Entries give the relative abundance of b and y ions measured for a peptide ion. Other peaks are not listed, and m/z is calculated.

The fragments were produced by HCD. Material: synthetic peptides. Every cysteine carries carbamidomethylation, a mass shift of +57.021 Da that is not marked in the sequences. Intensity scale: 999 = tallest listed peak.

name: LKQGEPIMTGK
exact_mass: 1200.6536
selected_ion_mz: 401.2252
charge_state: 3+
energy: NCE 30
msms:
  147.113: 231  # y1
  204.134: 517  # y2
  242.186: 106  # b2
  305.182: 692  # y3
  323.683: 342  # y6^2
  327.184: 166  # b6^2
  370.245: 37  # b3
  436.222: 999  # y4
  544.792: 25  # y10^2
  549.307: 291  # y5
  556.309: 213  # b5
  646.359: 346  # y6
  653.362: 123  # b6
  766.446: 33  # b7

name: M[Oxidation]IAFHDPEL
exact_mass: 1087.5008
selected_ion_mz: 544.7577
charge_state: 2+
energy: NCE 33
msms:
  132.102: 974  # y1
  261.127: 665  # b2
  308.649: 40  # b5^2
  332.164: 455  # b3
  358.197: 999  # y3
  366.163: 337  # b6^2
  473.224: 243  # y4
  610.283: 455  # y5
  616.291: 110  # b5
  731.318: 677  # b6
  757.352: 242  # y6
  828.389: 806  # y7
  941.473: 103  # y8
  957.413: 300  # b8

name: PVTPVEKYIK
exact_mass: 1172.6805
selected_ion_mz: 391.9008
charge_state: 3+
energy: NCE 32
msms:
  147.113: 557  # y1
  197.128: 669  # b2
  260.197: 293  # y2
  276.181: 28  # y4^2
  298.176: 886  # b3
  340.703: 14  # y5^2
  390.237: 40  # y6^2
  395.229: 127  # b4
  423.260: 436  # y3
  438.763: 999  # y7^2
  457.753: 21  # b8^2
  489.287: 244  # y8^2
  494.297: 152  # b5
  551.355: 306  # y4
  623.340: 62  # b6
  680.398: 580  # y5
  751.435: 19  # b7
  779.466: 356  # y6
  876.519: 433  # y7
  914.498: 15  # b8
  977.567: 14  # y8

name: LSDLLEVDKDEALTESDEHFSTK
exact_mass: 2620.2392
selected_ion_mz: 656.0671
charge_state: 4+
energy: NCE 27
msms:
  147.113: 61  # y1
  201.123: 557  # b2
  248.160: 47  # y2
  310.164: 20  # y5^2
  316.150: 455  # b3
  335.193: 98  # y3
  374.685: 50  # y6^2
  429.234: 199  # b4
  431.870: 12  # y11^3
  432.198: 26  # y7^2
  475.714: 154  # y8^2
  482.261: 101  # y4
  540.236: 97  # y9^2
  542.318: 53  # b5
  579.604: 34  # y15^3
  590.759: 376  # y10^2
  617.946: 57  # y16^3
  619.320: 88  # y5
  629.314: 30  # b11^2
  647.302: 172  # y11^2
  650.969: 135  # y17^3
  664.833: 53  # b12^2
  671.361: 55  # b6
  682.820: 94  # y12^2
  693.983: 310  # y18^3
  721.375: 10  # b13^2
  731.678: 460  # y19^3
  747.341: 32  # y13^2
  748.362: 84  # y6
  769.373: 239  # y20^3
  771.898: 12  # b14^2
  804.855: 48  # y14^2
  807.715: 824  # y21^3
  825.719: 16  # b22^3
  836.726: 999  # y22^3
  863.389: 96  # y7
  868.902: 68  # y15^2
  885.456: 13  # b8
  926.416: 94  # y16^2
  950.421: 245  # y8
  975.950: 131  # y17^2
  1040.471: 153  # y18^2
  1070.500: 6  # b19^2
  1079.464: 164  # y9
  1097.013: 70  # y19^2
  1153.555: 9  # y20^2
  1180.512: 167  # y10
  1257.621: 14  # b11
  1293.596: 27  # y11
  1328.658: 51  # b12

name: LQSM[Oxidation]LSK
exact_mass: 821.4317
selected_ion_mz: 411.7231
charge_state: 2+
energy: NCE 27
msms:
  147.113: 135  # y1
  234.145: 131  # y2
  242.150: 256  # b2
  347.229: 79  # y3
  355.181: 68  # y6^2
  476.217: 37  # b4
  494.264: 75  # y4
  581.296: 999  # y5
  589.301: 36  # b5
  709.355: 379  # y6

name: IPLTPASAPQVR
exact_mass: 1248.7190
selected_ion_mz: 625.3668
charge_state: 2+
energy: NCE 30
msms:
  175.119: 225  # y1
  211.144: 429  # b2
  324.228: 120  # b3
  413.233: 162  # y8^2
  425.276: 340  # b4
  463.756: 203  # y9^2
  499.299: 70  # y4
  568.825: 353  # y11^2
  657.368: 70  # y6
  728.405: 75  # y7
  825.458: 999  # y8
  926.505: 175  # y9
  1039.589: 122  # y10

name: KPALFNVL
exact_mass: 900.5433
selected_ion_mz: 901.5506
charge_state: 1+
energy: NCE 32
msms:
  226.155: 293  # b2
  231.170: 24  # y2
  297.192: 466  # b3
  410.276: 868  # b4
  492.282: 48  # y4
  557.345: 840  # b5
  671.388: 604  # b6
  770.456: 999  # b7
  773.456: 285  # y7

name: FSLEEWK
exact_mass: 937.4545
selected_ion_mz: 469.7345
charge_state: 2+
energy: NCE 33
msms:
  147.113: 814  # y1
  235.108: 287  # b2
  333.192: 999  # y2
  462.235: 236  # y3
  591.277: 388  # y4
  704.361: 577  # y5
  791.393: 711  # y6

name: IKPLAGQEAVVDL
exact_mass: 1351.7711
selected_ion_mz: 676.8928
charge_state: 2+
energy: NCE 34
msms:
  132.102: 329  # y1
  242.186: 278  # b2
  247.129: 999  # y2
  339.239: 41  # b3
  346.197: 121  # y3
  354.724: 16  # b7^2
  419.245: 120  # b8^2
  445.266: 13  # y4
  452.323: 13  # b4
  454.764: 144  # b9^2
  504.298: 18  # b10^2
  523.360: 41  # b5
  580.382: 18  # b6
  611.346: 11  # b12^2
  708.440: 54  # b7
  837.483: 130  # b8
  908.520: 398  # b9
  1007.588: 341  # b10
  1106.657: 65  # b11
  1111.599: 25  # y11
  1221.684: 50  # b12
  1239.694: 4  # y12

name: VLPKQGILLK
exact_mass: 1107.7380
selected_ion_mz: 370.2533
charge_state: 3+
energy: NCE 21
msms:
  147.113: 47  # y1
  213.160: 113  # b2
  260.197: 36  # y2
  373.281: 16  # y3
  400.274: 42  # y7^2
  448.800: 999  # y8^2
  505.342: 61  # y9^2
  543.386: 26  # y5
  623.388: 2  # b6
  671.445: 88  # y6
  799.540: 24  # y7

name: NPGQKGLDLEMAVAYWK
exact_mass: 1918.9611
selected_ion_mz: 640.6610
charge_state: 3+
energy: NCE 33
msms:
  147.113: 294  # y1
  212.103: 184  # b2
  333.192: 751  # y2
  397.183: 52  # b4
  405.709: 98  # b8^2
  462.251: 51  # b9^2
  496.255: 550  # y3
  525.278: 53  # b5
  526.772: 194  # b10^2
  567.293: 854  # y4
  592.292: 96  # b11^2
  627.811: 38  # b12^2
  666.361: 784  # y5
  695.383: 112  # b7
  737.398: 999  # y6
  762.400: 45  # y13^2
  794.395: 97  # b15^2
  810.410: 322  # b8
  868.439: 895  # y7
  903.466: 50  # y16^2
  923.495: 144  # b9
  997.481: 404  # y8
  1052.537: 236  # b10
  1110.565: 41  # y9
  1225.592: 29  # y10

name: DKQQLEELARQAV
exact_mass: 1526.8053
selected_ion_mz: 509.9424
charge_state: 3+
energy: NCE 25
msms:
  118.086: 281  # y1
  189.123: 100  # y2
  244.129: 77  # b2
  250.627: 45  # b4^2
  272.664: 22  # y5^2
  307.169: 118  # b5^2
  317.182: 30  # y3
  329.206: 163  # y6^2
  371.690: 222  # b6^2
  372.188: 137  # b3
  393.727: 35  # y7^2
  436.211: 256  # b7^2
  458.248: 38  # y8^2
  473.283: 224  # y4
  492.753: 83  # b8^2
  500.246: 374  # b4
  514.790: 29  # y9^2
  544.320: 999  # y5
  606.323: 201  # b10^2
  613.330: 262  # b5
  642.849: 27  # y11^2
  657.404: 488  # y6
  670.352: 518  # b11^2
  705.870: 611  # b12^2
  742.373: 160  # b6
  786.447: 548  # y7
  871.416: 370  # b7
  915.489: 154  # y8
  984.500: 33  # b8

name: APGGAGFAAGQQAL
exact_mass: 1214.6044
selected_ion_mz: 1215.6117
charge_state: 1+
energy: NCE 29
msms:
  132.102: 13  # y1
  169.097: 40  # b2
  203.139: 10  # y2
  283.140: 207  # b4
  331.198: 106  # y3
  354.177: 129  # b5
  411.199: 127  # b6
  516.278: 60  # y5
  558.267: 743  # b7
  587.315: 128  # y6
  629.304: 999  # b8
  658.352: 234  # y7
  700.341: 744  # b9
  757.363: 280  # b10
  805.420: 85  # y8
  862.442: 133  # y9
  885.421: 558  # b11
  933.479: 43  # y10
  990.500: 69  # y11
  1013.480: 576  # b12
  1047.522: 244  # y12
  1084.517: 449  # b13
  1144.575: 388  # y13